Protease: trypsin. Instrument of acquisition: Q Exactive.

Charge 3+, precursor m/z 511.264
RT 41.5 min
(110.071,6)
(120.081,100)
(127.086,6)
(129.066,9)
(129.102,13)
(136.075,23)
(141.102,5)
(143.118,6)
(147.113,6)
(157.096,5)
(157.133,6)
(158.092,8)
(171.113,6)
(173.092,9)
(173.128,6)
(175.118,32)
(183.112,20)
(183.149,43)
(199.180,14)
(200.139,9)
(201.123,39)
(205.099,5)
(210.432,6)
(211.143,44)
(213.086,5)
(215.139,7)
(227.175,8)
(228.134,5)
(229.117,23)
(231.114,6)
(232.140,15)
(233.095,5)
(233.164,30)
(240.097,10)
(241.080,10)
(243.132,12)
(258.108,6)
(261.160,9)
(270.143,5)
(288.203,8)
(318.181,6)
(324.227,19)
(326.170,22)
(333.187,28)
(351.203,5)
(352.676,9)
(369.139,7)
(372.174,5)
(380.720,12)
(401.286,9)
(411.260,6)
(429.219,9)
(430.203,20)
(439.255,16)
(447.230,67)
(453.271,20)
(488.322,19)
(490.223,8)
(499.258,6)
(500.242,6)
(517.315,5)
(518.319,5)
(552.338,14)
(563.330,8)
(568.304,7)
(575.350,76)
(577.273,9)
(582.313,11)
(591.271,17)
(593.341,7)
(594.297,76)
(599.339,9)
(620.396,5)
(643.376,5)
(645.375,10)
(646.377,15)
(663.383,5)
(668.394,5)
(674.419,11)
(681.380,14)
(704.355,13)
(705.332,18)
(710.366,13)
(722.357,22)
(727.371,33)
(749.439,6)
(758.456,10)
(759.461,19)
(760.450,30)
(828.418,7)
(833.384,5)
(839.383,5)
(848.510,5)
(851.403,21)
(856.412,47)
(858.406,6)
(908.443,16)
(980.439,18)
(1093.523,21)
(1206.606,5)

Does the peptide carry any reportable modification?
No.

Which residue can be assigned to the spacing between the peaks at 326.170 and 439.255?
Spacing 113.085 -> leucine or isoleucine (L/I), residue mass 113.084.

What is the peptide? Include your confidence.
{"LDPLLEEQFNTGR": "99%"}

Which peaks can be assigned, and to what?
175.118  y1 +R
232.140  y2 +G
333.187  y3 +T
447.230  y4 +N
594.297  y5 +F
722.357  y6 +Q
851.403  y7 +E
980.439  y8 +E
1093.523  y9 +L
1206.606  y10 +L
229.117  b2 +LD
326.170  b3 +P
439.255  b4 +L
552.338  b5 +L
681.380  b6 +E
158.092  y1-NH3
429.219  y4-H2O
430.203  y4-NH3
577.273  y5-NH3
705.332  y6-NH3
352.676  y6-H2O++
833.384  y7-H2O
201.123  a2
411.260  a4
183.149  internal PL-CO
199.180  internal LL-CO
211.143  internal PL
213.086  internal DP
215.139  internal LE-CO
227.175  internal LL
240.097  internal EQ-H2O
243.132  internal LE
258.108  internal EQ
324.227  internal PLL
372.174  internal LEE
453.271  internal PLLE
582.313  internal PLLEE
710.366  internal PLLEEQ
120.081  Imm-F

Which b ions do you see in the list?
b2, b3, b4, b5 and b6.

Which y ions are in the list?
y1, y2, y3, y4, y5, y6, y7, y8, y9 and y10.

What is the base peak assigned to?
Peak m/z 120.081 -> Imm-F: the immonium ion of phenylalanine.

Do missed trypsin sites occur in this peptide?
Count: 0.